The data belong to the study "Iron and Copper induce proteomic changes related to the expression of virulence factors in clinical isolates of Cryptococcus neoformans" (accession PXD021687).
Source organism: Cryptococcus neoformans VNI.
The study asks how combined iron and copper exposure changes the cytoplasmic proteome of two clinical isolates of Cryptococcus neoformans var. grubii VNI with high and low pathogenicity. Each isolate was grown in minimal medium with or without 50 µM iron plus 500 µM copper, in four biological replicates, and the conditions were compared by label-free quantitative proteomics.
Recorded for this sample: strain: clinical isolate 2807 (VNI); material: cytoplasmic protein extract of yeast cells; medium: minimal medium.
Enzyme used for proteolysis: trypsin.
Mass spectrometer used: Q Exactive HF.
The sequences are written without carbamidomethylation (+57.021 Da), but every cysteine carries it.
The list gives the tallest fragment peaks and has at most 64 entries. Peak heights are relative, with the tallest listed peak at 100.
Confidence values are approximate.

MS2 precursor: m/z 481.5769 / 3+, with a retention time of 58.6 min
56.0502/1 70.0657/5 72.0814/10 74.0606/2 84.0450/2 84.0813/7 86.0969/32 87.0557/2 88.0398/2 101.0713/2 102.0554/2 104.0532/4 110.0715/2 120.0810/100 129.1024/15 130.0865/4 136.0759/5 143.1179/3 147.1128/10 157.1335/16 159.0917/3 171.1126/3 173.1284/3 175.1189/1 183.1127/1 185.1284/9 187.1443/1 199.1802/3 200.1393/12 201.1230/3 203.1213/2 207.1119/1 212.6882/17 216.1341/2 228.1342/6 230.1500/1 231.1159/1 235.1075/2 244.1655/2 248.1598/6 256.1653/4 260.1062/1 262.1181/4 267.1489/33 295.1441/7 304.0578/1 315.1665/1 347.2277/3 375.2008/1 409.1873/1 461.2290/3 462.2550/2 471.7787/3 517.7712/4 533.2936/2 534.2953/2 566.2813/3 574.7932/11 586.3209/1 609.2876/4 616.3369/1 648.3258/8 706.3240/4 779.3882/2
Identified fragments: 147.11 y(1)+ | 74.06 y(1)++ | 248.16 y(2)+ | 347.23 y(3)+ | 462.26 y(4)+ | 706.32 y(6)+ | 461.23 y(8)++ | 517.77 y(9)++ | 574.79 y(10)++ | 648.33 y(11)++ | 295.14 b(2)+ | 409.19 b(3)+ | 129.10 y(1)-H2O+ | 130.09 y(1)-NH3+ | 230.15 y(2)-H2O+ | 566.28 y(10)-NH3++ | 267.15 a(2)+ | 173.13 internal LS-CO | 183.11 internal LS-H2O | 200.14 internal NL-CO | 201.12 internal LS | 216.13 internal SK | 228.13 internal NL | 262.12 internal FN | 315.17 internal NLS | 375.20 internal FNL | 72.08 imm(V) | 84.05 imm(E-H2O) | 84.08 imm(K-NH3) | 86.10 imm(L/I) | 87.06 imm(N) | 88.04 imm(D) | 102.06 imm(E) | 120.08 imm(F)
Best candidate: FFNLSKEDDVTK (very high, 99%)
Elemental formula: C65H99N15O22
Monoisotopic mass: 1441.7089 Da
Precursor error: -0.0 ppm
Explained intensity: 74%
Bond coverage: 9 of 11
Protein match: 40S ribosomal protein S6 (CNAG_01152, J9VL75)
Location: 144-155
Precursor neutral mass: 1441.709 Da
Order taken from the database: S5-K6, E7-D8